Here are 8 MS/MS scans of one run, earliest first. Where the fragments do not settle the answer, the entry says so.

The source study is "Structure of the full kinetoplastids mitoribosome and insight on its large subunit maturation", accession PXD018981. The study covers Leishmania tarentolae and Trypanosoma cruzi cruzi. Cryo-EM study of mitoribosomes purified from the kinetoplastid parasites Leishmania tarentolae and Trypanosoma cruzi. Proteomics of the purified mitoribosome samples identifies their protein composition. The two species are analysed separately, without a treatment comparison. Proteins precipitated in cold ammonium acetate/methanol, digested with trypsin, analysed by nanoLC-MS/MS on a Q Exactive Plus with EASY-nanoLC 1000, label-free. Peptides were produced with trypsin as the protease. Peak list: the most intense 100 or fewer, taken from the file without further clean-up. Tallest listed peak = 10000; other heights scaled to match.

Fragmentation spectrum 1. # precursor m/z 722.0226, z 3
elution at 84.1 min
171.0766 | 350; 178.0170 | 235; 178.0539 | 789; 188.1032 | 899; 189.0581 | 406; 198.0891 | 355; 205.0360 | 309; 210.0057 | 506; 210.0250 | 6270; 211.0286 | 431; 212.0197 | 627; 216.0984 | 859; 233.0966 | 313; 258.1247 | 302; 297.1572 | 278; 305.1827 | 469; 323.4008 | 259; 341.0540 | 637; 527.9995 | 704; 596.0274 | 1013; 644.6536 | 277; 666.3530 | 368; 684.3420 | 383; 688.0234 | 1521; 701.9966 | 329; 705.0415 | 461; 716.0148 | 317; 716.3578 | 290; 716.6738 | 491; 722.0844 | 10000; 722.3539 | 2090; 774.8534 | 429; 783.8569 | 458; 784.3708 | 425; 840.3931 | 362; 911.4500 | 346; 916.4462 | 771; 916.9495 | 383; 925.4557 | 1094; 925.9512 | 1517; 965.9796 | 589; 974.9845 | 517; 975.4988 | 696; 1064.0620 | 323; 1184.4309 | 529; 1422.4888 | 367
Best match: NTVGLLPAHMWETDKKTGK + a calcium ion in place of two protons (+37.947 Da) (site open)
Conf.: 40%
Other candidates: none found
Peak labels:
y16^2+i 925.9512
y16^2 925.4557
a2 188.1032
b2 216.0984
y16-H2O^2 916.4462
y17-H2O^2 965.9796
y17^2 974.9845
y3 305.1827
y13^2 783.8569
y13-H2O^2 774.8534
y16-H2O^2+i 916.9495
y14^2 840.3931
b2-H2O 198.0891
prec-H2O^3 716.0148
b3-H2O 297.1572

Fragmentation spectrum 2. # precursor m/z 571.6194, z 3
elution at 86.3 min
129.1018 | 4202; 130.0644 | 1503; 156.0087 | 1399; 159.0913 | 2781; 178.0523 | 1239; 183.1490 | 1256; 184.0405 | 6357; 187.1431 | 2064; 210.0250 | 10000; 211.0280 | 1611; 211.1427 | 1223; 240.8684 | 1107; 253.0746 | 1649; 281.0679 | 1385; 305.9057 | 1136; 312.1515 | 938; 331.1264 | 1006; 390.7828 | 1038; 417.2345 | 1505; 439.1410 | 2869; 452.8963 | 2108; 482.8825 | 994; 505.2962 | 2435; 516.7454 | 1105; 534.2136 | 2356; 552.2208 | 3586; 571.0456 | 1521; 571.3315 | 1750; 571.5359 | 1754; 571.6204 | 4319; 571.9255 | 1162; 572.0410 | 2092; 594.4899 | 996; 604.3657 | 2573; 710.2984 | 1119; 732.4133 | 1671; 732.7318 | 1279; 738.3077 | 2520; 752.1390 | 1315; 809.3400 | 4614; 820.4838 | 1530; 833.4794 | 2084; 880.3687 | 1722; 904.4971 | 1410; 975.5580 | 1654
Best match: C[Pyro-carbamidomethyl]HGTLWAATQVTKEK
Conf.: 75%
Other candidates: none found
Peak labels:
b7 809.3400
prec^3 571.6204
y1-H2O 129.1018
b5 552.2208
b4 439.1410
imm. W 159.0913
y5 604.3657
b6 738.3077
y4 505.2962
b5-H2O 534.2136
y7 833.4794
b8 880.3687
y6 732.4133
y9 975.5580
a2 253.0746
y7^2 417.2345
y8 904.4971
b2 281.0679

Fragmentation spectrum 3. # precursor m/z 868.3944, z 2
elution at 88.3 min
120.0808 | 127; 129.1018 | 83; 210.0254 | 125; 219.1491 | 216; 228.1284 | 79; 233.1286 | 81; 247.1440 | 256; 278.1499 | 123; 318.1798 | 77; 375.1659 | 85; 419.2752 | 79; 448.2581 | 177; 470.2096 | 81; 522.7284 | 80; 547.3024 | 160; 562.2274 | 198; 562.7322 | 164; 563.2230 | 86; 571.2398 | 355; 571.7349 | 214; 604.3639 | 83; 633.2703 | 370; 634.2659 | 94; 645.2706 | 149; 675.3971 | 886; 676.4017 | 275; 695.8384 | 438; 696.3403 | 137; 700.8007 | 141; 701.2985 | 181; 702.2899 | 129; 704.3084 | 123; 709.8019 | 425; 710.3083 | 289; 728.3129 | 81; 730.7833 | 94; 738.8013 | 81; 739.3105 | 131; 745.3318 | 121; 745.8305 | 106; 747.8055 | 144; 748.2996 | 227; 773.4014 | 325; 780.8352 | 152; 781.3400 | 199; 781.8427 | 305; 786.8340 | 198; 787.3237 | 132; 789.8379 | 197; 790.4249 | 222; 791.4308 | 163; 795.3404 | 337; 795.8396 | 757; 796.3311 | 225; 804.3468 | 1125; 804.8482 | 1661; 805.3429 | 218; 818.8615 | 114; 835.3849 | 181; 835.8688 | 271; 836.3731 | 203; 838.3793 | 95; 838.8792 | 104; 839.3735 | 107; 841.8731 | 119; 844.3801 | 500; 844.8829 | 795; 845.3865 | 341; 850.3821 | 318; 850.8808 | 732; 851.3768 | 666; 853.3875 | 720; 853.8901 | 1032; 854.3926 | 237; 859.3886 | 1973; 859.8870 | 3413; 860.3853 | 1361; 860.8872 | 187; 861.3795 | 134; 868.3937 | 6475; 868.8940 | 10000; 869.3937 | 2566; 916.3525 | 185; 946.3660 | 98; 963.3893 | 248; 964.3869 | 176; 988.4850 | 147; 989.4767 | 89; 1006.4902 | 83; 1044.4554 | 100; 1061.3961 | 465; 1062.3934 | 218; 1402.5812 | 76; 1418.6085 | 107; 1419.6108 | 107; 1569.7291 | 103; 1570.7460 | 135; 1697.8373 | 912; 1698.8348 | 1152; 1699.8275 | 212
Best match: VFAPYNSEDARGMIK + a calcium ion in place of two protons (+37.947 Da) (site open)
Conf.: 90%
Other candidates: none found
Peak labels:
prec^2+i 868.8940
prec^2 868.3937
prec-NH3^2 859.8870
prec^2+2i 869.3937
prec-H2O^2 859.3886
prec-NH3^2+i 860.3853
y6 675.3971
b9 1061.3961
y12^2 709.8019
y10-NH3^2 571.2398
b14^2 795.3404
y7-NH3 773.4014
y12^2+i 710.3083
y6+i 676.4017
b2 247.1440
y7 790.4249
b9+i 1062.3934
a2 219.1491
b14-NH3^2 786.8340
prec-NH3^2+2i 860.8872
y12-NH3^2 701.2985
y4 448.2581
y7+i 791.4308
y12-H2O^2 700.8007
imm. F 120.0808
y13^2 745.3318
y14^2 818.8615
y12 1418.6085
y12+i 1419.6108
y13^2+i 745.8305
y9 1044.4554
b8 946.3660
int(PYN) 375.1659
y1-H2O 129.1018
y5 604.3639
y8-H2O^2 470.2096
b13^2 738.8013
y9^2 522.7284
b3 318.1798

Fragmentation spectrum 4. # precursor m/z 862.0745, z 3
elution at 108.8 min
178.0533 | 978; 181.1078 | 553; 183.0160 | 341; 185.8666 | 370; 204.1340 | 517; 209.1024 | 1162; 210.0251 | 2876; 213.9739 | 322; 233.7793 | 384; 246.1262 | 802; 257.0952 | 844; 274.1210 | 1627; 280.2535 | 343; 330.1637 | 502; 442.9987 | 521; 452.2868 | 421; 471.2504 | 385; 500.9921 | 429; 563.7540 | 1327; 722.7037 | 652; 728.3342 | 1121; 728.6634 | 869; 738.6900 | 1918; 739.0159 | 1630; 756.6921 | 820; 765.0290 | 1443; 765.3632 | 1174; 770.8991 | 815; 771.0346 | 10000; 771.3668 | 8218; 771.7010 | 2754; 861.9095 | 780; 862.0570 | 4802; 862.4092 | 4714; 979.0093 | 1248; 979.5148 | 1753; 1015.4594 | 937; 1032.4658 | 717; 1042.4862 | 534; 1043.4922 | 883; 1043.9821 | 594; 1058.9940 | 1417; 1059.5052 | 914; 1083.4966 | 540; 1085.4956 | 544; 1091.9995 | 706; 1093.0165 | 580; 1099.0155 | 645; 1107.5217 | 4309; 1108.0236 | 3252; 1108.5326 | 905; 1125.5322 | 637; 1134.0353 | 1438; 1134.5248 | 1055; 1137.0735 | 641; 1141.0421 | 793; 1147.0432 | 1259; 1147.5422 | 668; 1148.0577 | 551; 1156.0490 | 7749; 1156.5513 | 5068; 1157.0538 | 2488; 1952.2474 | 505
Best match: LC[Carbamidomethyl]PPSSSSSTLQEPQFQNVGVVGK and a calcium ion in place of two protons (+37.947 Da), position not fixed by the fragments
Conf.: 40%
Other candidates: none found
Peak labels:
y22^3 771.0346
y22^3+i 771.3668
y22^2 1156.0490
y22^2+i 1156.5513
y21^2 1107.5217
y21^2+i 1108.0236
y22^3+2i 771.7010
y22^2+2i 1157.0538
b2 274.1210
y20^2 1058.9940
y22-H2O^2 1147.0432
y21^2+2i 1108.5326
a2 246.1262
y22-H2O^2+i 1147.5422
y21-NH3^2 1099.0155
y2 204.1340

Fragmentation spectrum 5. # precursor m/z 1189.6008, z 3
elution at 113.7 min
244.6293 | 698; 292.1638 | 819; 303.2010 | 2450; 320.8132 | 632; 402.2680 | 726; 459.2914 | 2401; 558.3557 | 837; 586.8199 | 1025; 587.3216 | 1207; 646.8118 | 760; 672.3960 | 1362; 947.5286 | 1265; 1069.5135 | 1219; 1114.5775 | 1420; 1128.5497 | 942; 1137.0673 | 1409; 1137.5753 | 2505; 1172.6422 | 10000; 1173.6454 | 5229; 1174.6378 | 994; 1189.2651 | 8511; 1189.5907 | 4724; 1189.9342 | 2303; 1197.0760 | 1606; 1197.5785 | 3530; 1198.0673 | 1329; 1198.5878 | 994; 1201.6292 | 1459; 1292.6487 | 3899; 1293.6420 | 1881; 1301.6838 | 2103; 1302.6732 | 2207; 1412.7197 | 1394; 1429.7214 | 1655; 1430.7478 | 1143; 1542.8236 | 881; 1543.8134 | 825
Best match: YKLHDFSKLC[Carbamidomethyl]PPSSSSSTLQEPQFQNVGVVGK selected as M+2
Conf.: 90%
Other candidates: none found
Peak labels:
y11 1172.6422
y11+i 1173.6454
b10 1292.6487
b21^2+i 1197.5785
y22^2+i 1137.5753
y3 303.2010
y5 459.2914
y12 1301.6838
b10+i 1293.6420
y13 1429.7214
b21^2 1197.0760
b9-H2O 1114.5775
y22^2 1137.0673
y13-NH3 1412.7197
y7 672.3960
y9 947.5286
y11^2+i 587.3216
y11^2 586.8199
y22-NH3^2 1128.5497
y14 1542.8236
y6 558.3557
b2 292.1638
b10^2 646.8118
y4 402.2680

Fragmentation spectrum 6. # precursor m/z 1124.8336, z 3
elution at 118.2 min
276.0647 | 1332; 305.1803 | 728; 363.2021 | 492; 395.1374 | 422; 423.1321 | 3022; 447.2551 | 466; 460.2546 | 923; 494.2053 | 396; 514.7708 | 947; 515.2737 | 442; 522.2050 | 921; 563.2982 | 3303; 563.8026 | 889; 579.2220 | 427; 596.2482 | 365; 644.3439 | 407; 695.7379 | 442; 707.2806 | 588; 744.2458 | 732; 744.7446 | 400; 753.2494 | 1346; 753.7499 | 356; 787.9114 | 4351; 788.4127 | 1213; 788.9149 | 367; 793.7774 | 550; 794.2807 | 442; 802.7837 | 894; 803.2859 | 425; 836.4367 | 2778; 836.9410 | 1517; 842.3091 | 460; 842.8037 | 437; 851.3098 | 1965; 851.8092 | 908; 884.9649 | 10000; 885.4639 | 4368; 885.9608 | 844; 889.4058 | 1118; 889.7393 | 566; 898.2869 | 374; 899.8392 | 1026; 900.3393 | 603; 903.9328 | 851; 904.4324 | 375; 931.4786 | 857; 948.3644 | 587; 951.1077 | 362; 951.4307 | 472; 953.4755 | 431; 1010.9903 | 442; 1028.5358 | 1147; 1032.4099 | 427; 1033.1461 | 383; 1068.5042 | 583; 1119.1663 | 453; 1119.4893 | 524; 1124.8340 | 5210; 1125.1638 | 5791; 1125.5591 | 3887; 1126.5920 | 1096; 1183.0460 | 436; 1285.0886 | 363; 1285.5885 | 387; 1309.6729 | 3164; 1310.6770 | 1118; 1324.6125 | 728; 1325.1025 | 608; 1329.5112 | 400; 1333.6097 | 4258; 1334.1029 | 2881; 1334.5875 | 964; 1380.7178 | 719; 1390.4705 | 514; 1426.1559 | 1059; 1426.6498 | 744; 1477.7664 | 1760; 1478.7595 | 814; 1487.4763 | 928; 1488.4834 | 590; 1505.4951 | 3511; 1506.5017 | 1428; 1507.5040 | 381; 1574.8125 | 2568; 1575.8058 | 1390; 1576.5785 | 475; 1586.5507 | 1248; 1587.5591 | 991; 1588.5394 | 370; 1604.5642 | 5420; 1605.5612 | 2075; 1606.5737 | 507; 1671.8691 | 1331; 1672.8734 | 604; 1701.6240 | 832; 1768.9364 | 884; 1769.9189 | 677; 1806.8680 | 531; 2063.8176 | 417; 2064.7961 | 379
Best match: C[Carbamidomethyl]DFVGQPGFNDDDVPPPPAPSPPPSAASAAASAK + a potassium ion in place of a proton (+37.956 Da) (site open)
Conf.: 90%
Other candidates: none found
Peak labels:
y20^2 884.9649
prec^3+i 1125.1638
b14 1604.5642
prec^3 1124.8340
y20^2+i 885.4639
y18^2 787.9114
y28^2 1333.6097
b13 1505.4951
y13^2 563.2982
y15 1309.6729
b3 423.1321
y28^2+i 1334.1029
y19^2 836.4367
y18 1574.8125
b14+i 1605.5612
y17 1477.7664
y19^2+i 836.9410
b13+i 1506.5017
y18+i 1575.8058
b2 276.0647
y19 1671.8691
b14-H2O 1586.5507
y18^2+i 788.4127
y12 1028.5358
y15+i 1310.6770
y30^2 1426.1559
b14-H2O+i 1587.5591
y12^2 514.7708
b13-H2O 1487.4763
int(PPPPA) 460.2546
b4 522.2050
y13^2+i 563.8026
y20 1768.9364
y11 931.4786
y20^2+2i 885.9608
b15 1701.6240
y17+i 1478.7595
y30^2+i 1426.6498
y3 305.1803
y28-H2O^2 1324.6125
y16 1380.7178
y19+i 1672.8734
b13-H2O+i 1488.4834
b6 707.2806
b12 1390.4705
b14+2i 1606.5737
int(PPPA) 363.2021
a14 1576.5785
y5 447.2551
prec-NH3^3 1119.1663
y12^2+i 515.2737
y25^2 1183.0460
b5 579.2220
a3 395.1374
b19 2063.8176
a4 494.2053
y27^2+i 1285.5885
y32^3 1033.1461
b13+2i 1507.5040
y18^2+2i 788.9149
y27^2 1285.0886

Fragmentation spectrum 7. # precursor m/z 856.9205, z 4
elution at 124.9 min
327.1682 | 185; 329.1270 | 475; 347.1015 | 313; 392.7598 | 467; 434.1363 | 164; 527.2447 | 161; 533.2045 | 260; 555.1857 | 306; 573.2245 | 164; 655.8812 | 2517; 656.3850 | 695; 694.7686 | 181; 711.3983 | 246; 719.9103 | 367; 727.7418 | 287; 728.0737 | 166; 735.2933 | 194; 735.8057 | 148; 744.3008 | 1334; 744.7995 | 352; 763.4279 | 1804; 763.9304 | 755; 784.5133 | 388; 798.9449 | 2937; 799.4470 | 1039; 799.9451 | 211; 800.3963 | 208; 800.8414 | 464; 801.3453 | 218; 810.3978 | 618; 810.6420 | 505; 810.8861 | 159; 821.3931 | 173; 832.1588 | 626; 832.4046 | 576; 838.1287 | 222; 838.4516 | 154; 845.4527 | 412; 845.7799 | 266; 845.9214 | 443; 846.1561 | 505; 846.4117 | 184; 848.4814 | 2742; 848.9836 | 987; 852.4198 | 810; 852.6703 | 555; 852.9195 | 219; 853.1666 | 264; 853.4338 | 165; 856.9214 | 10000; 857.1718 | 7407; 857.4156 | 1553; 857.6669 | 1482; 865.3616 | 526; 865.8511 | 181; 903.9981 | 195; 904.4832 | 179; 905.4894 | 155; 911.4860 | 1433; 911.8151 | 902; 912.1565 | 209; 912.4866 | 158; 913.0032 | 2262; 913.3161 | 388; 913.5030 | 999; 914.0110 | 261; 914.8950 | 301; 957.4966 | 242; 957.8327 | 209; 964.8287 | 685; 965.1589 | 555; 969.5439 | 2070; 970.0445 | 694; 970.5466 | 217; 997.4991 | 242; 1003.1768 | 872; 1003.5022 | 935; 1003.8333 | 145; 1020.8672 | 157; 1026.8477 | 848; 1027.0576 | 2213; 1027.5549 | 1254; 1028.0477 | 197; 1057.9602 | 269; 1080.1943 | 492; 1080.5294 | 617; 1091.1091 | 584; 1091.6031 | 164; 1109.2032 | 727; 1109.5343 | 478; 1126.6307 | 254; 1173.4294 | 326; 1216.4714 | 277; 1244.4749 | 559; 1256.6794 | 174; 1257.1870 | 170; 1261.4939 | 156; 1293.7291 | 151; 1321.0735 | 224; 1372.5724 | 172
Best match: VSC[Carbamidomethyl]ADC[Carbamidomethyl]PTPYAKDLEVASQPQVSDVLAVARR with a sodium ion in place of a proton (+21.982 Da); the site is not settled
Conf.: 90%
Other candidates: none found
Peak labels:
prec^4 856.9214
prec^4+i 857.1718
y15^2 798.9449
y16^2 848.4814
y12^2 655.8812
y17^2 913.0032
y19^2 1027.0576
y18^2 969.5439
y14^2 763.4279
prec^4+2i 857.4156
prec^4+3i 857.6669
b13^2 744.3008
y19^2+i 1027.5549
y15^2+i 799.4470
y17^2+i 913.5030
y16^2+i 848.9836
y27^3+i 1003.5022
y27^3 1003.1768
y28^3 1026.8477
prec-H2O^4 852.4198
y14^2+i 763.9304
y30^3 1109.2032
y12^2+i 656.3850
y18^2+i 970.0445
y30^4 832.1588
y29^4 810.3978
y29^3+i 1080.5294
y20^2 1091.1091
y30^4+i 832.4046
b11 1244.4749
prec-NH3^4 852.6703
b15^2 865.3616
y29^4+i 810.6420
y29^3 1080.1943
y30^3+i 1109.5343
b3-H2O 329.1270
y7^2 392.7598
b14^2 800.8414
y7 784.5133
b8 913.3161
y13^2 719.9103
b13^2+i 744.7995
b10 1173.4294
b5 555.1857
b16^2 914.8950
y20^3 727.7418
a11 1216.4714
b19^2 1057.9602
prec-NH3^4+2i 853.1666
y17^2+2i 914.0110
y21^2 1126.6307
y13-NH3^2 711.3983
y26^3 957.4966
b24^2 1321.0735
y23^3 838.1287
prec-NH3^4+i 852.9195
b14^2+i 801.3453
y18^2+2i 970.5466
y15^2+2i 799.9451
y26^3+i 957.8327
y19^2+2i 1028.0477
y17-H2O^2 903.9981
b13-H2O^2 735.2933
y17-NH3^2 904.4832
y23^2 1256.6794
b12 1372.5724
y23^2+i 1257.1870
y20^3+i 728.0737
y20^2+i 1091.6031
int(PQVSD) 527.2447
y29^4+2i 810.8861
y12-NH3 1293.7291
y27^3+2i 1003.8333

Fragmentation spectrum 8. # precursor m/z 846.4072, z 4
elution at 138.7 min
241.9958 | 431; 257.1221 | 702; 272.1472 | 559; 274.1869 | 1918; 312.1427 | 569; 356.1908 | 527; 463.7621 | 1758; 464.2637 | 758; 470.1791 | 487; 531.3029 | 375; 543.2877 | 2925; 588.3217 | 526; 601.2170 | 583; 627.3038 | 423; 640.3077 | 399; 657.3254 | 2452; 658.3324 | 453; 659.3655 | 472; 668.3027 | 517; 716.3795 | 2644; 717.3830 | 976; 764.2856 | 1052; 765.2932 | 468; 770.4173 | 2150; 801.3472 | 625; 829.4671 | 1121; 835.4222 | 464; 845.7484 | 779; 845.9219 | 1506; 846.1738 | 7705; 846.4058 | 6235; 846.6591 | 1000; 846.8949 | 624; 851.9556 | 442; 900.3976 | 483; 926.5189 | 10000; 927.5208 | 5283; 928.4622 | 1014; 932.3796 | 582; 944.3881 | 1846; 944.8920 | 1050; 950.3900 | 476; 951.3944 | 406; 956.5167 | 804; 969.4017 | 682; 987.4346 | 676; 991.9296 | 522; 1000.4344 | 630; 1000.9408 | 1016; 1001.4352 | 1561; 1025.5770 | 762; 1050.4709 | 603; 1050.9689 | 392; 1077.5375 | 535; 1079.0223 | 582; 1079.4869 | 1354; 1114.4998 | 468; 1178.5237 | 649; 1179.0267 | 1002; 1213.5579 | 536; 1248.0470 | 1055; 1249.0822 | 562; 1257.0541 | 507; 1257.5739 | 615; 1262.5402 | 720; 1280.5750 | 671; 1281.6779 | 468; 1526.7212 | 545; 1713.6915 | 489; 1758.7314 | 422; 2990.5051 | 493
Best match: VYDKLSENDDTFVWLC[Carbamidomethyl]HTAMSVLNPGDVR selected as M+1
Conf.: 90%
Other candidates: none found
Peak labels:
y5 543.2877
y6 657.3254
y7 770.4173
y2 274.1869
b21-H2O^2 1248.0470
y16^2 928.4622
y9 956.5167
b11-H2O 1262.5402
b11 1280.5750
y5^2 272.1472
b13 1526.7212
b20^2 1213.5579
b21^2 1257.0541
int(C[Carbamidomethyl]HTA) 470.1791
b7 835.4222
y6+i 658.3324
y6-NH3 640.3077